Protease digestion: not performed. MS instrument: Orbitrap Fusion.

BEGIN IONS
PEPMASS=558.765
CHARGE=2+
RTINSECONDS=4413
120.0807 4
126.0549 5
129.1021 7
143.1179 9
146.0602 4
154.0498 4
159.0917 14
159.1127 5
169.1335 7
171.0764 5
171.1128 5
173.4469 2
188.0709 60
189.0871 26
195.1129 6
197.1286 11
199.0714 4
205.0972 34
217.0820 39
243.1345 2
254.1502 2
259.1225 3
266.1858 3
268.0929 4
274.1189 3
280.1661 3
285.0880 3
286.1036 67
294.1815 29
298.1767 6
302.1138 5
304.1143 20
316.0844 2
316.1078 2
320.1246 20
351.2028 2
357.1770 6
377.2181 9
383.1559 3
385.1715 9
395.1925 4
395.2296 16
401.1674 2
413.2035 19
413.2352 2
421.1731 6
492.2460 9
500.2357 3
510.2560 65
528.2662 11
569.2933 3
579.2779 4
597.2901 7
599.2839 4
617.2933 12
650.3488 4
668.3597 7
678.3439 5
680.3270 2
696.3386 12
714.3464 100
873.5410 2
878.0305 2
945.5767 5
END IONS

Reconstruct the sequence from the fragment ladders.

Precursor m/z 558.765, charge 2+, neutral mass 1115.515 Da.

In the y series, reading runs from the C-terminus and begins at water plus a proton (19.018):
y1 205.0972: +186.0794 = W
y2 320.1246: +115.0274 = D
y3 421.1731: +101.0485 = T
y5 617.2933: +196.1202 = tentatively P + V, order unknown
y6 714.3464: +97.0531 = P
The last y ion falls 402.18 short of MH+, which corresponds to a stretch of undetermined residues

b ladder, starting at 1.007 for a proton, read from the N-terminus:
b2 217.0820: +216.0747 = tentatively C + L/I, or D + T, or E + S, order unknown
b3 304.1143: +87.0323 = S
b5 500.2357: +196.1214 = tentatively P + V, order unknown
b6 597.2901: +97.0544 = P

Joining the ladders at b 304.1143 and y 714.3464: 99.07 = V
Joining the ladders at b 597.2901 and y 421.1731: 99.07 = V

Together the steps give {216.0747}SVPPVTDW, with each open stretch written as its mass.

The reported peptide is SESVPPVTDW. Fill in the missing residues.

216.0747: SE, 216.075 by calculation
Calculated mass 1115.514 Da; observed 1115.515 Da.

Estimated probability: 99%
Peak annotations:
m/z 714.3464: y6
m/z 286.1036: b3-H2O
m/z 510.2560: int PPVTD
m/z 217.0820: b2
m/z 205.0972: y1
m/z 294.1815: int VPP
m/z 189.0871: a2
m/z 304.1143: b3
m/z 320.1246: y2
m/z 413.2035: int ESVP
m/z 395.2296: int PPVT
m/z 159.0917: immonium W
m/z 617.2933: y5
m/z 696.3386: y6-H2O
m/z 197.1286: int VP
m/z 385.1715: b4-H2O
m/z 597.2901: b6
m/z 169.1335: int VP-CO
m/z 195.1129: int PP
m/z 421.1731: y3
m/z 298.1767: int PVT
m/z 302.1138: y2-H2O
m/z 678.3439: b7-H2O
m/z 579.2779: b6-H2O
m/z 199.0714: b2-H2O
m/z 599.2839: y5-H2O
m/z 500.2357: b5
m/z 569.2933: a6
m/z 280.1661: int PVT-H2O